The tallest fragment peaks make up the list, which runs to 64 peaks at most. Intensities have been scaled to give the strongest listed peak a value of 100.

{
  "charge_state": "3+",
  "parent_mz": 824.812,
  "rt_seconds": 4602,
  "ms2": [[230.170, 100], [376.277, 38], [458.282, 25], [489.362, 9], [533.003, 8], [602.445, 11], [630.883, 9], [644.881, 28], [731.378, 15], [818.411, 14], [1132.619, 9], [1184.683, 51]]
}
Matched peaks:
230.170,intact tag
376.277,y1
458.282,b2
489.362,y2
602.445,y3
644.881,b8^2+
731.378,b5
818.411,b6
1184.683,y8
Potential peptides:
#1 [+229.1629]-IDGSESIK[+229.1629]PPSWDILK[+229.1629], 0.90
PTMs: a TMT 6/10/11-plex tag on the N-terminus, a TMT 6/10/11-plex tag on K8 and a TMT 6/10/11-plex tag on K16
Theoretical neutral mass: 2471.4244 Da
Explained intensity: 92%
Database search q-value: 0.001
Source protein: Collagen alpha-6(VI) chain isoform X1 (LOC100535278, A0AC58H351)
Position in protein: 1397-1412
Neutral mass: 2471.414 Da
Order not fixed by the main ion series: I1-D2, G3-E5, I7-K8, P9-D13

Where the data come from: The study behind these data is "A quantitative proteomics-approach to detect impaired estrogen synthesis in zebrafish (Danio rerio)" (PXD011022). The sample was taken from Danio rerio. Conditions of this sample: material: liver; time: 21 days exposure. Cleaved with trypsin. Acquired on Q Exactive.